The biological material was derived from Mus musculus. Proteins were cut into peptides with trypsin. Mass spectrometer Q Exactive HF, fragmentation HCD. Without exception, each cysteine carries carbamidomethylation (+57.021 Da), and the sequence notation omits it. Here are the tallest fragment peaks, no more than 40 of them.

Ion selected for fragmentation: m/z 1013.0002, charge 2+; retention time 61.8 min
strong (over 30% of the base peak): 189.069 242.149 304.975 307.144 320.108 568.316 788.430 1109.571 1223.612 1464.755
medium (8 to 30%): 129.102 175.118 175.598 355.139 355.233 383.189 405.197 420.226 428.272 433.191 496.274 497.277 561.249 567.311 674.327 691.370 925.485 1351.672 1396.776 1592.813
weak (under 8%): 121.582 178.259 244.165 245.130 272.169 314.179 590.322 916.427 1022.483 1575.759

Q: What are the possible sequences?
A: MGMIQLQNPSHPTGLLCK (confidence 0.99)

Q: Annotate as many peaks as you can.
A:
mz,ion
129.102,y1-18
189.069,b2
242.149,internal IQ
245.130,internal MI
307.144,y2
320.108,b3
355.233,internal IQL
405.197,a4
420.226,y3
433.191,b4
561.249,b5
674.327,b6
691.370,y6
788.430,y7
916.427,b8
925.485,y8
1109.571,y10
1223.612,y11
1351.672,y12
1464.755,y13
1592.813,y14

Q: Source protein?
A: Zinc finger and BTB domain containing 16 (Zbtb16, Q3UQ17), residues 6 to 23.